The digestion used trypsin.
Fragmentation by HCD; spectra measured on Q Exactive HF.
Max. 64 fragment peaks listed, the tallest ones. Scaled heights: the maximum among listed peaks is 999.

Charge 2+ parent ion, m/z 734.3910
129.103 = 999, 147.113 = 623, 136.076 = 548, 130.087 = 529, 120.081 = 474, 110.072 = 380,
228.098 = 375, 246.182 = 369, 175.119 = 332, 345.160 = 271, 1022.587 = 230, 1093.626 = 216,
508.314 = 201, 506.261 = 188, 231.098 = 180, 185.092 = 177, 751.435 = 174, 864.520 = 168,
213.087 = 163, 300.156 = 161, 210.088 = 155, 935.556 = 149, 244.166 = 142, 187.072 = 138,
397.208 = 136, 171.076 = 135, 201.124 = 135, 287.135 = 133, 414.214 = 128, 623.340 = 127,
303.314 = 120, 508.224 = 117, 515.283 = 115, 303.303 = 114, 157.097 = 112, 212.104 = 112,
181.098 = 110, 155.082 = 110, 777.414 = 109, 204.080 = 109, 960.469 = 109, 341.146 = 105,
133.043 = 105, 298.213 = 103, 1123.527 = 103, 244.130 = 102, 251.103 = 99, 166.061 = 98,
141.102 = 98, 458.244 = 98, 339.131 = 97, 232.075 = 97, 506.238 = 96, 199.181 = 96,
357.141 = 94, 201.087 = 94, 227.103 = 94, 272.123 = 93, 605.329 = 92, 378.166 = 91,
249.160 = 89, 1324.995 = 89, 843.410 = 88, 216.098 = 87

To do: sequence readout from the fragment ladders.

With a charge of 2+, the precursor at m/z 734.3910 amounts to 1466.767 Da as a neutral molecule.

For the y series, read from the C-terminus and start from water plus a proton (19.018):
y1 147.113: +128.095 = K
y2 246.182: +99.069 = V
y4 508.314: +262.132 = a gap that may be V + Y (this step gives no order)
y5 623.340: +115.026 = D
y6 751.435: +128.095 = K
y7 864.520: +113.085 = L/I
y8 935.556: +71.036 = A
y9 1022.587: +87.031 = S
y10 1093.626: +71.039 = A
The last y ion falls 374.15 short of MH+, which corresponds to residues not identified by this step

Starting from a proton (1.007), the b series reads from the N-terminus:
b ion 960.469: +959.462 = residues not identified by this step
b ion 1123.527: +163.058 = Y
From the last b ion up to MH+ less water: 326.24 = residues not identified by this step

Given the precursor mass, the b ion at 1123.527 and the y ion at 246.182 break bonds that are 99.07 apart: V

These steps get as far as <374.15>ASALKDYVVK, leaving the gaps open. L is written for L/I.

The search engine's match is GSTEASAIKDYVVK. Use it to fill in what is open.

374.15: GSTE, 374.144 by calculation
The whole peptide comes to 1466.762 Da, against 1466.767 measured.

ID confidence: very high, 99%
Fragment annotation: 129.103 is y1-H2O, 130.087 is y1-NH3, 136.076 is Y immonium, 147.113 is y1, 228.098 is b3-H2O, 246.182 is y2, 357.141 is b4-H2O, 378.166 is DYV internal, 414.214 is b9-H2O(2+), 506.261 is KDYV internal, 508.314 is y4, 605.329 is y5-H2O, 623.340 is y5, 751.435 is y6, 864.520 is y7, 935.556 is y8, 960.469 is b10, 1022.587 is y9, 1093.626 is y10, 1123.527 is b11